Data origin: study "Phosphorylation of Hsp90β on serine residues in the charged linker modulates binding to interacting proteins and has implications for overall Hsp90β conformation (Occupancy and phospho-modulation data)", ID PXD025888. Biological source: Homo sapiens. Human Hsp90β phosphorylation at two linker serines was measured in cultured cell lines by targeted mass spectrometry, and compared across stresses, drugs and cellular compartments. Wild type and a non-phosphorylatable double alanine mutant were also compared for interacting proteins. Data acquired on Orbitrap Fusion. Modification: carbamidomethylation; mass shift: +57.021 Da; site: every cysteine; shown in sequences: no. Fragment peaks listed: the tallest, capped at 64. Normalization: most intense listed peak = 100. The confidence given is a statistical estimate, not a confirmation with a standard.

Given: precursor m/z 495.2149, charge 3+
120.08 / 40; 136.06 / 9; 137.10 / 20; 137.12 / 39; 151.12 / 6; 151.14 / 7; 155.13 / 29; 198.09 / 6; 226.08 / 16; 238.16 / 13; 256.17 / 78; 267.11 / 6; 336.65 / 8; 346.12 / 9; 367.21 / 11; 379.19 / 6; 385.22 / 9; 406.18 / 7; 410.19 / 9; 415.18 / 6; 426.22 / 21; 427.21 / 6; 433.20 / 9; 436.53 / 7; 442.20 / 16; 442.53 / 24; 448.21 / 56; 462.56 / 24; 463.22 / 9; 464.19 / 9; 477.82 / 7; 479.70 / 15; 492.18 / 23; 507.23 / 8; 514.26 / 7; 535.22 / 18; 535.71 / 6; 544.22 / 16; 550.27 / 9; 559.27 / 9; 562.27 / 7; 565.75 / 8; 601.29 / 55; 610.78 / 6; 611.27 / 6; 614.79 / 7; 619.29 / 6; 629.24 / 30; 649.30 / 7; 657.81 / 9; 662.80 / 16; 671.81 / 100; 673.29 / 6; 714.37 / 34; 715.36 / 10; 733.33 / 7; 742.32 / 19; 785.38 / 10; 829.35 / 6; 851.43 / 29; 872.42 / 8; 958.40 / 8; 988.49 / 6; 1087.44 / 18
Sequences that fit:
1) AS[Phospho]QEHHLSEETK[Label:13C(6)15N(2)] (firm)
Modifications: phosphorylation on S2 and a heavy SILAC label on K12
Error: -0.2 ppm
From protein: Breast cancer type 1 susceptibility protein (BRCA1, P38398)
Assignments:
120.08 / 40 (unknown); 136.06 / 9 (unknown); 137.10 / 20 (unknown); 137.12 / 39 (y1-H2O); 151.12 / 6 (unknown); 151.14 / 7 (unknown); 155.13 / 29 (y1); 198.09 / 6 (unknown); 226.08 / 16 (unknown); 238.16 / 13 (y2-H2O); 256.17 / 78 (y2); 267.11 / 6 (EH internal); 336.65 / 8 (b6-H3PO4²⁺); 346.12 / 9 (SEE internal); 367.21 / 11 (y3-H2O); 379.19 / 6 (unknown); 385.22 / 9 (y3); 406.18 / 7 (unknown); 410.19 / 9 (unknown); 415.18 / 6 (unknown); 426.22 / 21 (y7²⁺); 427.21 / 6 (unknown); 433.20 / 9 (unknown); 436.53 / 7 (unknown); 442.20 / 16 (unknown); 442.53 / 24 (unknown); 448.21 / 56 (unknown); 462.56 / 24 (precursor-H3PO4³⁺); 463.22 / 9 (unknown); 464.19 / 9 (unknown); 477.82 / 7 (unknown); 479.70 / 15 (unknown); 492.18 / 23 (unknown); 507.23 / 8 (unknown); 514.26 / 7 (y4); 535.22 / 18 (b5-H3PO4); 535.71 / 6 (unknown); 544.22 / 16 (unknown); 550.27 / 9 (y9-H2O²⁺); 559.27 / 9 (y9²⁺); 562.27 / 7 (unknown); 565.75 / 8 (b10-H3PO4²⁺); 601.29 / 55 (y5); 610.78 / 6 (unknown); 611.27 / 6 (unknown); 614.79 / 7 (y10-NH3²⁺); 619.29 / 6 (unknown); 629.24 / 30 (unknown); 649.30 / 7 (unknown); 657.81 / 9 (y11-H3PO4²⁺); 662.80 / 16 (unknown); 671.81 / 100 (unknown); 673.29 / 6 (unknown); 714.37 / 34 (y6); 715.36 / 10 (unknown); 733.33 / 7 (unknown); 742.32 / 19 (precursor²⁺); 785.38 / 10 (unknown); 829.35 / 6 (unknown); 851.43 / 29 (y7); 872.42 / 8 (unknown); 958.40 / 8 (unknown); 988.49 / 6 (y8); 1087.44 / 18 (unknown)